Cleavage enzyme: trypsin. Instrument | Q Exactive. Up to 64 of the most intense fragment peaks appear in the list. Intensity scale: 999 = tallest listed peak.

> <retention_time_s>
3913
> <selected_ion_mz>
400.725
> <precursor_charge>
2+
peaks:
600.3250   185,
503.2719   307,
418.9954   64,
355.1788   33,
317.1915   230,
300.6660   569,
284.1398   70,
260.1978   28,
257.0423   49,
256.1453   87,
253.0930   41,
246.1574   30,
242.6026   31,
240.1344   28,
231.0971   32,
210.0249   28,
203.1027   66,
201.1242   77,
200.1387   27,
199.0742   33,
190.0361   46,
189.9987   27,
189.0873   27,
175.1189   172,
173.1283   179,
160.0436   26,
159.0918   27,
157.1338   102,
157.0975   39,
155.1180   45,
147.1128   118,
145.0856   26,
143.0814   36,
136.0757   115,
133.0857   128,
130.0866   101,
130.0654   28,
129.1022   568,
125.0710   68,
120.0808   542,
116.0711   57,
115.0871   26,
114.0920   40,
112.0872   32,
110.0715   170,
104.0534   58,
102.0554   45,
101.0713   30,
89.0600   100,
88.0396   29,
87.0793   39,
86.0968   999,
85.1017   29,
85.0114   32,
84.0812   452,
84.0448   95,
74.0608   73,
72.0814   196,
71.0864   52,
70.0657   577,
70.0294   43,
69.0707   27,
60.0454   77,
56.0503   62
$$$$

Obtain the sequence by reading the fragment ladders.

Precursor (2+) at m/z 400.725: neutral mass 799.435 Da.

From a start of water plus a proton (19.018), the y ions read from the C-terminal end:
y1 175.1189: +156.1011 = R
y2 246.1574: +71.0385 = A
y3 317.1915: +71.0341 = A
y4 503.2719: +186.0804 = W
y5 600.3250: +97.0531 = P
Subtracting the last y ion from MH+: 200.12 = a gap that may be L/I + S, or T + V (this step gives no order)

From these steps alone: [200.12]PWAAR.

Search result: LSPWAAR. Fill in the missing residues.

- LS: calculated 200.116, observed 200.12
Whole peptide: calculated 799.434 Da, measured 799.435.

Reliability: very likely
Peak annotations: 175.12 y1, 246.16 y2, 317.19 y3, 503.27 y4, 600.33 y5, 300.67 y5++, 201.12 b2, 173.13 a2, 115.09 int AA-CO, 143.08 int AA, 256.15 int PW-CO, 284.14 int PW, 355.18 int PWA, 60.05 Imm-S, 70.07 Imm-P, 86.10 Imm-L/I, 112.09 Imm-R-NH3, 159.09 Imm-W